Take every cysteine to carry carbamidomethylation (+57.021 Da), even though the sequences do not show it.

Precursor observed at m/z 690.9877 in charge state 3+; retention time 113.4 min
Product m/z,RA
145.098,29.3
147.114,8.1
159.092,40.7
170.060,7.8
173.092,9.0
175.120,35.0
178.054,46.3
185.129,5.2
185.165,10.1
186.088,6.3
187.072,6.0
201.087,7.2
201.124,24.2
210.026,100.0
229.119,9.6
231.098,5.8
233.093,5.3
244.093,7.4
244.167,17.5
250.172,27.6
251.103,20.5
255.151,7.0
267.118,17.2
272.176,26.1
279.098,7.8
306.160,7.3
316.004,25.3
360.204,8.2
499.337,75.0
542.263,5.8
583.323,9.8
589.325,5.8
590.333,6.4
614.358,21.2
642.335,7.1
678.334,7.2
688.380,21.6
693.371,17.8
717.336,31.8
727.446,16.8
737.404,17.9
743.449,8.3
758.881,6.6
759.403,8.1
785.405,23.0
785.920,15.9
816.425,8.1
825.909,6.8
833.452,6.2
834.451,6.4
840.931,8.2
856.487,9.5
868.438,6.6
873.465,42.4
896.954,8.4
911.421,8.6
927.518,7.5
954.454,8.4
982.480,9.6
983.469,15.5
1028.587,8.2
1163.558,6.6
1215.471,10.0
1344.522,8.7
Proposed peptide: YDEFMHASYAELDPVKR - probable, 90%
Modifications: none
Calculated mass: 2069.9517 Da
Precursor mass error: -5.0 ppm
Share of listed intensity explained: 28%
Bonds covered: 11 of 16
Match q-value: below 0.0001
Measured neutral mass: 2069.941 Da
Residues whose order the peaks leave open: E3-F4, H6-A7, S8-Y9, P14-K16
Identified fragments: y1 (175.120); y4²⁺ (250.172); a2 (251.103); b2 (279.098); y4 (499.337); y10²⁺ (589.325); y5 (614.358); y12²⁺ (693.371); y6 (727.446); y13²⁺ (758.881); y7 (856.487); y15²⁺ (896.954); y8 (927.518); y16²⁺ (954.454); b10 (1215.471); b11 (1344.522)

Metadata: Protein cleavage by trypsin. Instrument | Q Exactive.